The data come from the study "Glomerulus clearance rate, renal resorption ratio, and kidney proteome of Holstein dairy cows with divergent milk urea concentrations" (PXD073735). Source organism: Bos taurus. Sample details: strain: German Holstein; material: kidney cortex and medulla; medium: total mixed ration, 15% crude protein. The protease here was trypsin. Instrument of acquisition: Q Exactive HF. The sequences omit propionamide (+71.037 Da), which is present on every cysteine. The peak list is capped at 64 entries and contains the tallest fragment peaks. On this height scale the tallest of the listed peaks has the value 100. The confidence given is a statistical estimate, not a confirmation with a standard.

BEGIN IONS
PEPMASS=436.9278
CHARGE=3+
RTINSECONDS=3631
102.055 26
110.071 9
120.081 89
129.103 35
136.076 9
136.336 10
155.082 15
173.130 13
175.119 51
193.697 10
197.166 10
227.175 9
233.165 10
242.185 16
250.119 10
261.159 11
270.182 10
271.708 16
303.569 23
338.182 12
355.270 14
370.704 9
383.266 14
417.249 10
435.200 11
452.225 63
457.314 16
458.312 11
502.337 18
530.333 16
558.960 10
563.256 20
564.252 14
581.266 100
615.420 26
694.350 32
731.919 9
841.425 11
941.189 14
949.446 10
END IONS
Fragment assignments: 581.266 is y4; 120.081 is imm F; 452.225 is y3; 175.119 is y1; 694.350 is y5; 615.420 is b5; 102.055 is imm E; 563.256 is y4-H2O; 502.337 is internal KLIF; 242.185 is b2; 355.270 is b3; 338.182 is y2; 261.159 is internal IF; 841.425 is y6; 435.200 is y3-NH3; 233.165 is internal IF-CO; 227.175 is internal LI; 136.076 is imm Y
Suggested sequence: LKLIFLENYR
Assignment confidence: almost certain, 99%
Elemental formula: C63H101N15O15 | Monoisotopic mass: 1307.7602 Da | Precursor error: +1.1 ppm | Matched intensity: 64% | Bond coverage: 8 of 9 | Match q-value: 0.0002 | Protein's organism: Bos taurus | Observed mass: 1307.762 Da